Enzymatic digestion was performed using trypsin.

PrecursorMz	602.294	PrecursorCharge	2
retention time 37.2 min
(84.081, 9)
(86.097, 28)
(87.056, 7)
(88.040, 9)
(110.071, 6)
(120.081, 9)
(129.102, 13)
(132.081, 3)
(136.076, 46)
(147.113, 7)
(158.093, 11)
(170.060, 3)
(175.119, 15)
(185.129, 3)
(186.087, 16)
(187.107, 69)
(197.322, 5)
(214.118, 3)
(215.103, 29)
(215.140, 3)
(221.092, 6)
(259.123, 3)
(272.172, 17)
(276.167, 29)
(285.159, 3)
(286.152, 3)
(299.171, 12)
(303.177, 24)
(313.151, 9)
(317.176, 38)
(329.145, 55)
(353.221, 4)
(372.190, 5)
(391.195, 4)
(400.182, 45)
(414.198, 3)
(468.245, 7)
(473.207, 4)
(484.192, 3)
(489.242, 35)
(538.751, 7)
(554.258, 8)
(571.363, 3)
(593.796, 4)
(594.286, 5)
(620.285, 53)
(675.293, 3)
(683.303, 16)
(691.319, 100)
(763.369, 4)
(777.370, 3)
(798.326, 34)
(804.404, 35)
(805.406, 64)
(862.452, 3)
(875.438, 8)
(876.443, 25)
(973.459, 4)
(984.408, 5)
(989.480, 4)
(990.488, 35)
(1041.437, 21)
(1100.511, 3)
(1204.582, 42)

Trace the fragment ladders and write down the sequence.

Precursor: m/z 602.294; charge: 2+; neutral mass: 1202.573 Da.

y ions read from the C-terminal end; the starting point is water plus a proton (19.018):
y1 175.119: +156.101 = R
y2 303.177: +128.058 = Q
y(n) 489.242: +186.065 = a gap, perhaps W, or A + D, or E + G
y(n) 620.285: +131.043 = M
y(n) 691.319: +71.034 = A
y(n) 804.404: +113.085 = L/I
y(n) 875.438: +71.034 = A
y(n) 989.480: +114.042 = N
Remaining mass between the last y ion and MH+: 214.10 = a gap, perhaps D + V

The b-ion series, read from the N-terminus, with a start of 1.007 (one proton):
b2 215.103: +214.096 = a gap, perhaps D + V
b3 329.145: +114.042 = N
b4 400.182: +71.037 = A

That gives <gap 214.096>NALAM<gap 186.065>QR; these steps do not settle the rest. I and L are not distinguished.

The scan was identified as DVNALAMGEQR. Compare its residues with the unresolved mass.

Gap 214.096 -> DV (214.095)
Gap 186.065 -> GE (186.064)
Total: 1202.571 Da calculated, 1202.573 Da from the precursor.

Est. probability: 0.99
Fragment assignments:
m/z 691.32: y6
m/z 187.11: a2
m/z 329.15: b3
m/z 620.29: y5
m/z 400.18: b4
m/z 489.24: y4
m/z 804.40: y7
m/z 215.10: b2
m/z 86.10: imm(L/I)
m/z 303.18: y2
m/z 186.09: internal NA
m/z 175.12: y1
m/z 299.17: internal NAL
m/z 158.09: y1-NH3
m/z 88.04: a1
m/z 875.44: y8
m/z 87.06: imm(N)
m/z 372.19: a4
m/z 989.48: y9
m/z 185.13: internal AL
m/z 214.12: internal VN
m/z 286.15: y2-NH3